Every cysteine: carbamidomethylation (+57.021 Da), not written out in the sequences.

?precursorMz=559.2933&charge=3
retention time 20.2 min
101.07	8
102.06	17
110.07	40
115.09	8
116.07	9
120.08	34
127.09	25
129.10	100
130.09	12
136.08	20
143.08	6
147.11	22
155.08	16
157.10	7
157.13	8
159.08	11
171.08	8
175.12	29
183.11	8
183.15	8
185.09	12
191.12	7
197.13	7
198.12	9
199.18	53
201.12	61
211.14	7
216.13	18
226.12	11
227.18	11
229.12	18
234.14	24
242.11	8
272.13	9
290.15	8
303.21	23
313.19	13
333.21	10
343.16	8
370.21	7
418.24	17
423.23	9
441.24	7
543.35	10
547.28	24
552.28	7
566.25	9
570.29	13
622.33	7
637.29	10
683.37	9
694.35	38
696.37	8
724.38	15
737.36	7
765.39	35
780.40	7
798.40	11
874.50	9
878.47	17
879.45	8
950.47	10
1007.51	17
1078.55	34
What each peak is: 147.11 [y1]; 303.21 [y2]; 418.24 [y3]; 547.28 [y4]; 694.35 [y5]; 765.39 [y6]; 878.47 [y7]; 1007.51 [y8]; 1078.55 [y9]; 724.38 [y13 2+]; 229.12 [b2]; 798.40 [b8]; 129.10 [y1-H2O]; 130.09 [y1-NH3]; 201.12 [a2]; 242.11 [internal GPS]; 313.19 [internal PSK]; 370.21 [internal GPSK]; 102.06 [immonium E]; 120.08 [immonium F]
Plausible peptides:
  VEGPSKAEIAFEDRK	0.99
Molecular formula: C73H118N20O25
Monoisotopic mass: 1674.8577 Da
Bond coverage: 10 of 14
Protein match: Filamin-C (FLNC, Q14315)
Protein positions: 2351-2365
Precursor neutral mass: 1674.858 Da
Order not fixed by the main ion series: V1-E2, G3-K6

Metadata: The origin of the sample is Homo sapiens. Recorded for this sample: material: primary fibroblasts; treatment: interleukin 1-beta; extract: cytoplasmic fraction; method: Q Exactive, data-dependent, label-free. Peptides were fragmented with HCD.